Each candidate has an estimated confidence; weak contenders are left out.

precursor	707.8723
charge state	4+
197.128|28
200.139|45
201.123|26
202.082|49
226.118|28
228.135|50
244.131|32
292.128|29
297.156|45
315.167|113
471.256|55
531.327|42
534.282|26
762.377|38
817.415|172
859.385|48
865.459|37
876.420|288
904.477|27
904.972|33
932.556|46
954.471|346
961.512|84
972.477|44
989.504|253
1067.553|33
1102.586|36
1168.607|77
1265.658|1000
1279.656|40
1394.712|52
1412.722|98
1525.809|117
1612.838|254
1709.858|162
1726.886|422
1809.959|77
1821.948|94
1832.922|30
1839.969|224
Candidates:
1. DKNLYQNIINSIFPTIHGNDEVKR	secure
PTMs: none; Calculated mass: 2827.4617 Da; Error: -0.6 ppm; Explained intensity: 92%; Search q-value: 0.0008; Taxon: Nematostella vectensis; Order not fixed by the main ion series: D1-K2, N3-L4, Y5-Q6, G18-D20, E21-R24
Fragment assignments: y4 = 531.33 | y7 = 817.42 | y8 = 954.47 | y9 = 1067.55 | y9^2 = 534.28 | y10 = 1168.61 | y11 = 1265.66 | y12 = 1412.72 | y13 = 1525.81 | y14 = 1612.84 | y15 = 1726.89 | y16 = 1839.97 | b2 = 244.13 | b4 = 471.26 | b6 = 762.38 | b7 = 876.42 | b8 = 989.50 | b9 = 1102.59 | y5-17^2 = 315.17 | y12-18 = 1394.71 | y15-17 = 1709.86 | y16-18 = 1821.95 | b2-18 = 226.12 | b7-17 = 859.39 | b8-17 = 972.48 | a8 = 961.51 | internal NL-28 = 200.14 | internal SI = 201.12 | internal NS = 202.08 | internal NL = 228.14 | internal YQ = 292.13

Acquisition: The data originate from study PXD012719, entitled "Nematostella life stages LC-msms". Source organism: Nematostella vectensis. Digestion: trypsin. Instrument: Q Exactive. These are deconvoluted peaks, so an ion of higher charge, the precursor included, can appear at its 1+ m/z.